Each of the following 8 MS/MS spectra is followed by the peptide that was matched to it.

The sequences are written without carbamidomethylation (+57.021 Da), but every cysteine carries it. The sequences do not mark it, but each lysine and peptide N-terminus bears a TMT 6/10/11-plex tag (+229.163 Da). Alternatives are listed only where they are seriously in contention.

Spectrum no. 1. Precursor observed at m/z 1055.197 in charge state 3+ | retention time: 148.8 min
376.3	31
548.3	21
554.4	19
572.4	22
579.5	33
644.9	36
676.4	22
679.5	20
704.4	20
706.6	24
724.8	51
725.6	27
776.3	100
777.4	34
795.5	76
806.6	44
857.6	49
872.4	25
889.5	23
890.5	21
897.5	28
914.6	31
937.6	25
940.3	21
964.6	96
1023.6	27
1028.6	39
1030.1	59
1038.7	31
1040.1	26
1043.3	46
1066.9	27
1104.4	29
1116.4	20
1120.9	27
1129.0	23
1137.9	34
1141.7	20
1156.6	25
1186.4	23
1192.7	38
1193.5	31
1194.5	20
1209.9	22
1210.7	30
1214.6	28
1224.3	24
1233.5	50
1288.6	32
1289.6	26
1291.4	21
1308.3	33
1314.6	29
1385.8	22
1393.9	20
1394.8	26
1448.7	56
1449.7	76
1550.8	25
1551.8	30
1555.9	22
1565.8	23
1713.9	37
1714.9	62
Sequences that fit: {"EEYSLDLIPFDGDLLSMESEGAFK": 0.90}
Bonds covered: 5 of 23
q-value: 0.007
Protein's organism: Homo sapiens
Precursor neutral mass: 3162.569 Da
Fragment ions: 376.3 (y1) | 1214.6 (y9) | 1555.9 (y12) | 1043.3 (y17++) | 1551.8 (b11) | 1385.8 (b23-H2O++) | 1192.7 (b8 or b19++)

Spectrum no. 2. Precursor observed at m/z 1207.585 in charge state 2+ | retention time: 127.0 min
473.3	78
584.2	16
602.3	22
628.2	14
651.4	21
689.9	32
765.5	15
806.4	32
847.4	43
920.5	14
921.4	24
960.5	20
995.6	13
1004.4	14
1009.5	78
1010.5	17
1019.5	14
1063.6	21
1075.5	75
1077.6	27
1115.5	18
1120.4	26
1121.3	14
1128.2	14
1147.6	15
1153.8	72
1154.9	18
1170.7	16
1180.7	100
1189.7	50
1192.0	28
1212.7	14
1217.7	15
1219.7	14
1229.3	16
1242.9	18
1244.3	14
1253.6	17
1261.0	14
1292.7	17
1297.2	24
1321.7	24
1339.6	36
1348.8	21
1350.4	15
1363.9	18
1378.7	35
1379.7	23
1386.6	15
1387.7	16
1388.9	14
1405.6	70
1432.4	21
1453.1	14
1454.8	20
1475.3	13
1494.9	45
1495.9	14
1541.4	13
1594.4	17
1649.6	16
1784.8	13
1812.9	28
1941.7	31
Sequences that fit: {"TEEEELDESNPFYEPK": 0.90}
Bonds covered: 7 of 15
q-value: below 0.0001
Protein's organism: Homo sapiens
Precursor neutral mass: 2413.155 Da
Fragment ions: 473.3 (y2) | 602.3 (y3) | 765.5 (y4) | 1009.5 (y6) | 1339.6 (y9) | 1454.8 (y10) | 847.4 (b5) | 960.5 (b6) | 1075.5 (b7) | 1405.6 (b10) | 1649.6 (b12) | 1812.9 (b13) | 1941.7 (b14) | 1321.7 (y9-H2O) | 1387.7 (b10-H2O) | 1784.8 (a13) | 1010.5 (y6 isotope)

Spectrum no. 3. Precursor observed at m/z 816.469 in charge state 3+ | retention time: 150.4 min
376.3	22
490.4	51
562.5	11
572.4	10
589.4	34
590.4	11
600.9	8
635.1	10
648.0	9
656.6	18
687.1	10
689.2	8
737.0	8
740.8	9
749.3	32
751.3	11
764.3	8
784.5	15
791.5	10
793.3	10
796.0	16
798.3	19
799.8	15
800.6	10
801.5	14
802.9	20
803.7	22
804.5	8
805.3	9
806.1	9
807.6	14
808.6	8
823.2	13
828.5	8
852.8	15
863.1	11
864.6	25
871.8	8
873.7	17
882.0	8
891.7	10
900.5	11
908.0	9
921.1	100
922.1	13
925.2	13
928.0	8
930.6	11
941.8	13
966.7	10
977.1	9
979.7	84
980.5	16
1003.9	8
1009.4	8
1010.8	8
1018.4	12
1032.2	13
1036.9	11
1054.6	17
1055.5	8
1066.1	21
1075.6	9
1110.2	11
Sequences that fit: {"LQEEVLIQEWFTLVNK": 0.90}
Bonds covered: 9 of 15
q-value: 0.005
Protein's organism: Homo sapiens
Precursor neutral mass: 2446.385 Da
Fragment ions: 376.3 (y1) | 490.4 (y2) | 589.4 (y3) | 828.5 (b5) | 1054.6 (b7) | 656.6 (b9++) | 749.3 (b10++) | 823.2 (b11++) | 873.7 (b12++) | 979.7 (b14++) | 1036.9 (b15++) | 921.1 (b13-H2O++) | 572.4 (a3 or y3-NH3) | 590.4 (y3 isotope) | 1055.5 (b7 isotope)

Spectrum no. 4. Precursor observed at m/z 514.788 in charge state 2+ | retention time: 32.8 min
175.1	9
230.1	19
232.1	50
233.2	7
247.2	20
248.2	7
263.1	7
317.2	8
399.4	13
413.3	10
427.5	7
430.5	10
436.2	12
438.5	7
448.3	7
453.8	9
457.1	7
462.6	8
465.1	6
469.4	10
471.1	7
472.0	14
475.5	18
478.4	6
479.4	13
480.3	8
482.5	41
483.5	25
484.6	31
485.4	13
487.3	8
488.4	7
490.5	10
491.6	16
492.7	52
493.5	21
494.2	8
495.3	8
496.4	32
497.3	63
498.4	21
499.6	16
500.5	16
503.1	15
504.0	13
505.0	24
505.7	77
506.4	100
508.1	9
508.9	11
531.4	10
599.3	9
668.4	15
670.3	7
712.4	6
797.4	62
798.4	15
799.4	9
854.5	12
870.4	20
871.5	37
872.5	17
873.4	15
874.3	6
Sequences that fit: {"SITHEGR": 0.95}
Bonds covered: 6 of 6
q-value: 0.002
Protein's organism: Homo sapiens
Precursor neutral mass: 1027.561 Da
Fragment ions: 175.1 (y1) | 232.1 (y2) | 599.3 (y5) | 712.4 (y6) | 317.2 (b1) | 430.5 (b2) | 531.4 (b3) | 668.4 (b4) | 797.4 (b5) | 854.5 (b6) | 505.7 (prec-H2O++) | 798.4 (b5 isotope)

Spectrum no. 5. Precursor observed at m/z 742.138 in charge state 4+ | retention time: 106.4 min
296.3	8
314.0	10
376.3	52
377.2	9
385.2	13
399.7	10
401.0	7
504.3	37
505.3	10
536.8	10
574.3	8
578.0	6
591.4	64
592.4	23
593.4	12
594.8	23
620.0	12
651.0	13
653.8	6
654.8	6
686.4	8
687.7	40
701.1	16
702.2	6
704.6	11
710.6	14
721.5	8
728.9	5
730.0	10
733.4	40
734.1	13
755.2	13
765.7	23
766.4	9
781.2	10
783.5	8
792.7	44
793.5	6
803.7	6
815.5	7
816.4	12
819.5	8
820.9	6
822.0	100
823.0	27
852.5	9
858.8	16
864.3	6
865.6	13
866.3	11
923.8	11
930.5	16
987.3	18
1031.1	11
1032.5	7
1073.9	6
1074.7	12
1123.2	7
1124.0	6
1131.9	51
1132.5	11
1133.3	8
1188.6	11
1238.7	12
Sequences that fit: {"RAELVCLNNTEISENSSDLSQK": 0.99}
Bonds covered: 10 of 21
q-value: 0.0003
Protein's organism: Homo sapiens
Precursor neutral mass: 2964.523 Da
Fragment ions: 376.3 (y1) | 504.3 (y2) | 591.4 (y3) | 296.3 (y3++) | 704.6 (y4) | 819.5 (y5) | 783.5 (y12++) | 701.1 (b10++) | 765.7 (b11++) | 822.0 (b12++) | 865.6 (b13++) | 987.3 (b15++) | 1131.9 (b18++) | 1188.6 (b19++) | 574.3 (y3-NH3) | 686.4 (y4-H2O) | 377.2 (y1 isotope) | 505.3 (y2 isotope) | 592.4 (y3 isotope)

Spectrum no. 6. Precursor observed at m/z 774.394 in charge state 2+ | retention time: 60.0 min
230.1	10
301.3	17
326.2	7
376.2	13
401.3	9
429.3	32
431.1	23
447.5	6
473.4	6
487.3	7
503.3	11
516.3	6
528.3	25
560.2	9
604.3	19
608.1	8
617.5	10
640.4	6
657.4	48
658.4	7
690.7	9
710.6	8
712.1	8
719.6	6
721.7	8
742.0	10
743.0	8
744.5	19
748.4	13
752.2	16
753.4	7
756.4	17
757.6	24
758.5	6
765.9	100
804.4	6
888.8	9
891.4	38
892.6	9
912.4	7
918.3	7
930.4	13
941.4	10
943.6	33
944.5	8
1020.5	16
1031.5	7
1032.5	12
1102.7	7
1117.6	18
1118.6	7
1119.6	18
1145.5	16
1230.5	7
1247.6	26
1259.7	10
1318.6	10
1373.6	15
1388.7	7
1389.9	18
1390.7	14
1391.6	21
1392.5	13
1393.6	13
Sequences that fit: {"AQVESCQLNNR": 0.99}
Bonds covered: 9 of 10
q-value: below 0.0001
Protein's organism: Homo sapiens
Precursor neutral mass: 1546.773 Da
Fragment ions: 516.3 (y4) | 804.4 (y6) | 891.4 (y7) | 1020.5 (y8) | 1119.6 (y9) | 1247.6 (y10) | 301.3 (b1) | 429.3 (b2) | 528.3 (b3) | 657.4 (b4) | 744.5 (b5) | 1032.5 (b7) | 1145.5 (b8) | 1259.7 (b9) | 1373.6 (b10) | 1102.7 (y9-NH3) | 1230.5 (y10-NH3) | 640.4 (b4-NH3) | 401.3 (a2) | 1117.6 (a8) | 658.4 (b4 isotope) | 892.6 (y7 isotope)

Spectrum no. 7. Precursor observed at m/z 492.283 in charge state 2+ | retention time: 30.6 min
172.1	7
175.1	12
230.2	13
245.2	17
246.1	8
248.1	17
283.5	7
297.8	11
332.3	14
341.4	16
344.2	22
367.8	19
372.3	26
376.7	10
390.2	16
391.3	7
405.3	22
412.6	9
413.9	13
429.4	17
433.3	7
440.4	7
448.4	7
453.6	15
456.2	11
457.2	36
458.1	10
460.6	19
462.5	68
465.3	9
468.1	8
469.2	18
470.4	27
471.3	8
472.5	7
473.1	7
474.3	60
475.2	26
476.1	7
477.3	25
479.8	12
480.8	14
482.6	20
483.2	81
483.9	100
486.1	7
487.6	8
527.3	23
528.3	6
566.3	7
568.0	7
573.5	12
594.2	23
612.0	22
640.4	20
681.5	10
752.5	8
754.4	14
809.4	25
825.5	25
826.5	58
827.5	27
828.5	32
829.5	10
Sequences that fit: {"NLHSAGR": 0.98}
Bonds covered: 6 of 6
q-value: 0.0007
Protein's organism: Homo sapiens
Precursor neutral mass: 982.551 Da
Fragment ions: 175.1 (y1) | 390.2 (y4) | 527.3 (y5) | 640.4 (y6) | 344.2 (b1) | 457.2 (b2) | 594.2 (b3) | 681.5 (b4) | 752.5 (b5) | 809.4 (b6) | 440.4 (b2-NH3) | 566.3 (a3) | 483.2 (prec-H2O++) | 458.1 (b2 isotope) | 528.3 (y5 isotope)

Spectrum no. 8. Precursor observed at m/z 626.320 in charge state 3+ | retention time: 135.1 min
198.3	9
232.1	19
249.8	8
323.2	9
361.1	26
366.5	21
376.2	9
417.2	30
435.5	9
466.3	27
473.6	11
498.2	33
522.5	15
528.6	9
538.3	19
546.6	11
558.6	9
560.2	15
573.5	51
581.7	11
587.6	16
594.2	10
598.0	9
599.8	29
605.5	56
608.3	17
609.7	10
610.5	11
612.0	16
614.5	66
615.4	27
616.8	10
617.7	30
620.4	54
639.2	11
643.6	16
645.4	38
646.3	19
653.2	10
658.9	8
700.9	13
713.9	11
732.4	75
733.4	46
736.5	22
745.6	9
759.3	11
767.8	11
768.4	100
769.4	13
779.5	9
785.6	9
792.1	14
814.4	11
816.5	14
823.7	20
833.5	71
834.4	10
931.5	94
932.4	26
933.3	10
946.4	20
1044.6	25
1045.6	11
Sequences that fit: {"FVEYYLTSFHEGR": 0.99}
Bonds covered: 9 of 12
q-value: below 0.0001
Protein's organism: Homo sapiens
Precursor neutral mass: 1875.938 Da
Fragment ions: 232.1 (y2) | 361.1 (y3) | 498.2 (y4) | 249.8 (y4++) | 645.4 (y5) | 323.2 (y5++) | 732.4 (y6) | 833.5 (y7) | 417.2 (y7++) | 946.4 (y8) | 605.5 (b3) | 768.4 (b4) | 931.5 (b5) | 1044.6 (b6) | 573.5 (b7++) | 616.8 (b8++) | 823.7 (b11++) | 814.4 (b11-H2O++) | 620.4 (prec-H2O+++) | 646.3 (y5 isotope) | 733.4 (y6 isotope) | 769.4 (b4 isotope) | 834.4 (y7 isotope) | 932.4 (b5 isotope) | 1045.6 (b6 isotope)

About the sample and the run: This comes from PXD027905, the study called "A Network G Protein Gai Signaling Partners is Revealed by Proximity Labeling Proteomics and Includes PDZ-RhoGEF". Sample: Homo sapiens. The study used BioID2 proximity labeling in intact cells to find proteins that selectively interact with the GTP-bound (active) form of Gαi1. Biotinylated proteins from cells expressing BioID2-tagged Gαi1 constructs, including a constitutively active mutant, were compared by TMT 10-plex quantitative proteomics. All conditions are multiplexed in one pooled, fractionated sample. The protease here was trypsin. Measured on Orbitrap Fusion (CID). Fragments were measured at unit resolution, so match them within 0.5 m/z.